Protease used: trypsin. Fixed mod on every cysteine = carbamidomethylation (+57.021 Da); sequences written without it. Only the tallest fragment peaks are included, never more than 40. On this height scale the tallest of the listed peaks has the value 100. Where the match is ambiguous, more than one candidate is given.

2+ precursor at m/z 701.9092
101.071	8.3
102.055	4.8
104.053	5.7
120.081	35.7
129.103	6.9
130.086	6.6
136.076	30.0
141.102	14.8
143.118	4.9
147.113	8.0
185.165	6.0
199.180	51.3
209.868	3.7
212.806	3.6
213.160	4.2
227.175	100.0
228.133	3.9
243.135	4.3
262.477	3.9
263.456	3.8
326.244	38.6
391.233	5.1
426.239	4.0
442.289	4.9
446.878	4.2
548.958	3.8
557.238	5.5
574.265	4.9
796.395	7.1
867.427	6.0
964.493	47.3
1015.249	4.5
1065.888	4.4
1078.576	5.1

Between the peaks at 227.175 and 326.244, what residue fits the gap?
They sit 99.069 apart, and that matches valine (V) (residue mass 99.068).

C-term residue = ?
It is lysine (K).

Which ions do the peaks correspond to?
147.113 [y1], 391.233 [y3], 796.395 [y6], 867.427 [y7], 964.493 [y8], 227.175 [b2], 326.244 [b3], 129.103 [y1-H2O], 130.086 [y1-NH3], 199.180 [a2], 185.165 [int. IV-CO], 213.160 [int. IV], 574.265 [int. PAYQN], 101.071 [Q immonium], 120.081 [F immonium], 136.076 [Y immonium]

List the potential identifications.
{"LIVLPAYQNPFK": "99%"}